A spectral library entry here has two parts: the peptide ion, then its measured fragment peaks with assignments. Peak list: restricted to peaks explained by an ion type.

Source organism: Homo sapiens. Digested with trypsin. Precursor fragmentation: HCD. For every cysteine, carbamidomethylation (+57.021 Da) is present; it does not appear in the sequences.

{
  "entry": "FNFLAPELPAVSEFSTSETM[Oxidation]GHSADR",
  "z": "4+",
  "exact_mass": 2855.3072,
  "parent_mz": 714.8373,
  "Mz": [120.081, 141.103, 169.098, 175.120, 189.088, 199.108, 217.081, 227.103, 262.119, 268.166, 298.140, 340.187, 361.183, 375.203, 409.188, 445.694, 448.216, 553.730, 565.316, 576.287, 593.311, 604.253, 642.290, 647.771, 689.302, 721.304, 797.343, 819.405, 829.343, 878.883, 890.382, 932.500, 962.927, 1019.431],
  "relInt": [999, 294, 749, 403, 144, 138, 226, 575, 599, 276, 184, 332, 119, 154, 339, 130, 317, 237, 118, 139, 255, 240, 573, 288, 133, 269, 122, 130, 327, 171, 196, 175, 282, 122],
  "annotation": ["imm F", "internal-AP-CO", "internal-AP", "y1", "internal-ST", "internal-PE-CO", "internal-SE", "internal-PE", "b2", "internal-PAV", "internal-APE", "internal-PEL", "y3", "internal-NFL", "b3", "y8++", "y4", "y10++", "a5", "b5-NH3", "b5", "y11++", "y6", "y12++", "y13-CH4SO++", "y13++", "y15-CH4SO++", "b7", "y15++", "y16++", "y8", "b8", "y18++", "y9"]
}
How sure: 99%

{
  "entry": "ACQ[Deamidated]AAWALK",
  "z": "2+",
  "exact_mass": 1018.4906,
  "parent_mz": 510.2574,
  "Mz": [129.103, 130.087, 133.044, 147.114, 159.093, 204.082, 232.077, 258.125, 260.199, 262.087, 272.126, 290.082, 329.163, 331.236, 361.120, 400.200, 474.737, 517.316, 588.354, 659.392, 788.435],
  "relInt": [567, 309, 250, 591, 365, 503, 779, 284, 409, 180, 167, 225, 368, 464, 253, 304, 153, 336, 338, 712, 999],
  "annotation": ["y1-H2O", "y1-NH3", "imm C(cam)", "y1", "imm W", "a2", "b2", "internal-AW", "y2", "internal-CQ[Deamidated]-CO", "internal-Q[Deamidated]AA", "internal-CQ[Deamidated]", "internal-AAW", "y3", "b3", "internal-AAWA", "y8++", "y4", "y5", "y6", "y7"]
}
How sure: 99%

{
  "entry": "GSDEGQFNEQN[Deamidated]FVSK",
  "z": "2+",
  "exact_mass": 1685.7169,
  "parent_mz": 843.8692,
  "Mz": [101.072, 120.081, 127.051, 129.102, 130.087, 147.113, 186.088, 216.134, 217.081, 234.145, 242.078, 245.078, 260.088, 302.098, 333.215, 361.136, 371.118, 389.130, 428.141, 446.157, 480.284, 556.203, 574.211, 595.311, 705.357, 706.345, 723.363, 834.404, 835.365, 852.417, 966.455, 1113.522, 1298.599],
  "relInt": [125, 226, 146, 360, 212, 279, 130, 165, 250, 999, 404, 391, 223, 150, 547, 138, 127, 149, 60, 73, 523, 153, 69, 539, 63, 228, 145, 65, 68, 235, 445, 527, 120],
  "annotation": ["imm Q", "imm F", "b2-H2O", "y1-H2O", "y1-NH3", "y1", "internal-GQ", "y2-H2O", "internal-DE-CO", "y2", "b3-H2O", "internal-DE", "b3", "internal-DEG", "y3", "a4", "b4-H2O", "b4", "b5-H2O", "b5", "y4", "b6-H2O", "b6", "y5", "y6-H2O", "y6-NH3", "y6", "y7-H2O", "prec-NH3++", "y7", "y8", "y9", "y11"]
}
How sure: 99%